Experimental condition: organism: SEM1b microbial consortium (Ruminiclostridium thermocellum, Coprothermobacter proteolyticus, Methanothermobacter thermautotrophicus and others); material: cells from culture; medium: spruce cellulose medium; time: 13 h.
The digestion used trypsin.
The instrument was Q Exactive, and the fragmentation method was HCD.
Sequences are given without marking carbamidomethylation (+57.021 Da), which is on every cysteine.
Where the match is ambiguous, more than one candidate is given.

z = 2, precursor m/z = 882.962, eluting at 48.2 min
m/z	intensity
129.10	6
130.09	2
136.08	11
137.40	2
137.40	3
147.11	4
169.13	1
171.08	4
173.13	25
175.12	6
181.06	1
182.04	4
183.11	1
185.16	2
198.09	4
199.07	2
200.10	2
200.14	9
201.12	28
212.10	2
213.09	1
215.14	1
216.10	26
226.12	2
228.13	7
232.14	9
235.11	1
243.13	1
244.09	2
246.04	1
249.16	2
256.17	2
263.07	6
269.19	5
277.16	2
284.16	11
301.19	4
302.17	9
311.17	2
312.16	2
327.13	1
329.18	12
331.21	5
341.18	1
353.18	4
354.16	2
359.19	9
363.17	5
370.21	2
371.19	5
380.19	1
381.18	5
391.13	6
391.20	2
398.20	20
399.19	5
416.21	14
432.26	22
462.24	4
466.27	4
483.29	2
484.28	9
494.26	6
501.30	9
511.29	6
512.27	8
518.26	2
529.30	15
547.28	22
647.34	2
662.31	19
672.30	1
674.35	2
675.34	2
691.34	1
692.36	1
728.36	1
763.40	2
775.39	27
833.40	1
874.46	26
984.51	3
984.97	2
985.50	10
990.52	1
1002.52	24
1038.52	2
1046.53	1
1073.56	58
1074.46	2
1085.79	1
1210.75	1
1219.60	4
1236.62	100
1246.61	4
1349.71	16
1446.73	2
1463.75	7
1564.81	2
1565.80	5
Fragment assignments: 175.12 y1; 232.14 y2; 331.21 y3; 432.26 y4; 547.28 y5; 662.31 y6; 775.39 y7; 874.46 y8; 1002.52 y9; 1073.56 y10; 1236.62 y11; 1349.71 y12; 1463.75 y13; 1564.81 y14; 201.12 b2; 302.17 b3; 416.21 b4; 529.30 b5; 692.36 b6; 763.40 b7; 990.52 b9; 984.51 y9-H2O; 985.50 y9-NH3; 1219.60 y11-NH3; 1446.73 y13-NH3; 183.11 b2-H2O; 284.16 b3-H2O; 398.20 b4-H2O; 399.19 b4-NH3; 511.29 b5-H2O; 512.27 b5-NH3; 674.35 b6-H2O; 173.13 a2; 501.30 a5; 198.09 int. TN-H2O; 200.10 int. AQ; 200.14 int. NI-CO; 215.14 int. LT; 216.10 int. TN; 228.13 int. NI; 235.11 int. YA; 249.16 int. IY-CO; 277.16 int. IY; 311.17 int. LTN-H2O; 329.18 int. LTN; 363.17 int. YAQ; 391.20 int. NIY; 462.24 int. NIYA; 136.08 Imm-Y
Putative peptide: SLTNIYAQVIDDTVGR
Estimated confidence: 99%
Modified residues: none
Elemental formula: C76H125N21O27
Calculated monoisotopic mass: 1763.9054 Da
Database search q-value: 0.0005
Taxon: Acetivibrio thermocellus
Order not shown by the fragments: S1-L2